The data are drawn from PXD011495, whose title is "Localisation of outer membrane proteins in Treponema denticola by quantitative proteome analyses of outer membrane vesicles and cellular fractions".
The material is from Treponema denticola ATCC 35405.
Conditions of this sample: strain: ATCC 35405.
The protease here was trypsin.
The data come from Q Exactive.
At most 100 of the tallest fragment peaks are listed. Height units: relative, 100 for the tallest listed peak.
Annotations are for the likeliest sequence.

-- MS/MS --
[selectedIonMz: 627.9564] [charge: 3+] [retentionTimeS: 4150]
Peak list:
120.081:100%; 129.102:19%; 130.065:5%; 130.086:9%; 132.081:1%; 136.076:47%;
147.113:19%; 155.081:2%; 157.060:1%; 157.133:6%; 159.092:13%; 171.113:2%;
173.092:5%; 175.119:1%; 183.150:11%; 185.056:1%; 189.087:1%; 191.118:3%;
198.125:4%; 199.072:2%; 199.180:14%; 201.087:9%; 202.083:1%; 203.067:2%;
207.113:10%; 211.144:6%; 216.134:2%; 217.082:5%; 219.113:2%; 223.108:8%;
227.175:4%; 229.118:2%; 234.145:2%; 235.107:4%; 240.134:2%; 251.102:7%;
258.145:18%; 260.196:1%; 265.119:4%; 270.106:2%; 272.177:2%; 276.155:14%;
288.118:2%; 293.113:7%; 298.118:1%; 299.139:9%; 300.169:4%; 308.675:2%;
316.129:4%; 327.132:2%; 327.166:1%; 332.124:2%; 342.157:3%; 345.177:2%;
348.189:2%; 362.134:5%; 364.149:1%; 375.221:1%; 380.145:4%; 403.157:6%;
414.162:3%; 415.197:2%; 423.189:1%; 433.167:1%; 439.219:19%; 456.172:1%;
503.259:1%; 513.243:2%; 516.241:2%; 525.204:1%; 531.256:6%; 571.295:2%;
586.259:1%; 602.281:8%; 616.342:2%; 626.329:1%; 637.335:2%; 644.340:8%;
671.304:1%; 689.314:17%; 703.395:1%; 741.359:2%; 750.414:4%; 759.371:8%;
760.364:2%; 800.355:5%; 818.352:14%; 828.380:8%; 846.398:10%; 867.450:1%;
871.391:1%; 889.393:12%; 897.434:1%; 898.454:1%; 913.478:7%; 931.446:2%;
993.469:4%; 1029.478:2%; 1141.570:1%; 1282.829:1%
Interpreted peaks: y1+ (147.113) | y2+ (276.155) | y3+ (439.219) | y4+ (602.281) | y5+ (689.314) | y6+ (818.352) | y7+ (889.393) | b2+ (216.134) | b3+ (345.177) | b3++ (173.092) | b4+ (531.256) | b5+ (644.340) | b6+ (759.371) | b7+ (846.398) | b8+ (993.469) | y1-H2O+ (129.102) | y1-NH3+ (130.086) | y2-H2O+ (258.145) | y5-H2O+ (671.304) | y7-H2O+ (871.391) | b2-H2O+ (198.125) | b3-H2O+ (327.166) | b4-H2O+ (513.243) | b5-H2O+ (626.329) | b6-H2O+ (741.359) | b7-H2O+ (828.380) | a4+ (503.259) | a5+ (616.342) | internal DS-H2O (185.056) | internal SE-CO (189.087) | internal FA-CO (191.118) | internal SE-H2O (199.072) | internal AE (201.087) | internal DS (203.067) | internal SF-CO (207.113) | internal SE (217.082) | internal FA (219.113) | internal SY-CO (223.108) | internal LD (229.118) | internal SF (235.107) | internal SY (251.102) | internal YE-CO (265.119) | internal AES-H2O (270.106) | internal WL-CO (272.177) | internal AES (288.118) | internal YE (293.113) | internal EW-H2O (298.118) | internal YY-CO (299.139) | internal WL (300.169) | internal EW (316.129) | internal YY (327.132) | internal ESY-H2O (362.134) | internal ESY (380.145) | internal WLD (415.197) | internal SEWL (516.241) | F immonium (120.081) | Y immonium (136.076) | W immonium (159.092)
Rank 1: KSEWLDSFAESYYEK (99%)
Modifications: none | Monoisotopic mass: 1880.8469 Da | Mass error: +0.3 ppm | Intensity explained: 80% | Bonds covered: 13 of 14 | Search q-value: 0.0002 | Protein's organism: Treponema denticola | Measured neutral mass: 1880.847 Da | Order not shown by the fragments: K1-S2